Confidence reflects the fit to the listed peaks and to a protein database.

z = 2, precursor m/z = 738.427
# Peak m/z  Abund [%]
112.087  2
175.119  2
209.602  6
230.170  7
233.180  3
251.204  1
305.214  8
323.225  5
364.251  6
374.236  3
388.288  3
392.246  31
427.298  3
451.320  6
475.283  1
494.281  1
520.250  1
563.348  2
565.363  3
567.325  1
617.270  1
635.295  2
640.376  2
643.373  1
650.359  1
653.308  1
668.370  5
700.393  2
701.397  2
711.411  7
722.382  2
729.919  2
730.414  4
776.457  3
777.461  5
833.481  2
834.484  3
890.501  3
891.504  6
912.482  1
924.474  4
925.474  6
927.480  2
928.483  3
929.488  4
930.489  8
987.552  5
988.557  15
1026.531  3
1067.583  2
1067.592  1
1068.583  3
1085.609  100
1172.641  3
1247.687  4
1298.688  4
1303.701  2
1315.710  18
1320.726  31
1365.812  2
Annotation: y1 +K[TMTpro] = 451.320 | y2 +N = 565.363 | y4 +PN = 776.457 | y5 +G = 833.481 | y6 +G = 890.501 | y7 +P = 987.552 | y7(2+) = 494.281 | b1 +[TMTpro]-S = 392.246 | b4 +PPG = 643.373 | b5 +G = 700.393 | y8-NH3 = 1067.583 | a1 = 364.251 | parent-NH3(2+) = 729.919 | whole tag = 305.214
Match: [TMTpro]-SPPGGPNNK[TMTpro] [0.99]
Mods: a TMTpro tag on the N-terminus and a TMTpro tag on K9
Molecular formula: C52[13C]14H108N14[15N]4O19
Theoretical neutral mass: 1474.8389 Da
Backbone bonds with an ion: 7 of 8
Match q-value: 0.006
Source protein: Synaptopodin 2-like protein (SYNPO2L, A0A9F2WL63)
Location: 96-104
Organism: Python bivittatus
Precursor neutral mass: 1474.839 Da

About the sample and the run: The sample was sourced from Python bivittatus. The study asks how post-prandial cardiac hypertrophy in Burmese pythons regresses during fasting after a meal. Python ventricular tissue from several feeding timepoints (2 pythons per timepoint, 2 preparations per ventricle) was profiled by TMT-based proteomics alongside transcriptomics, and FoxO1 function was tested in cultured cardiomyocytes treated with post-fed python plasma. Conditions of this sample: material: heart ventricle tissue; mixed: pooled feeding timepoints (TMT multiplex). The proteins underwent trypsin digestion. Measured on Q Exactive HF-X. Note that fragments of known charge are reported as if singly charged.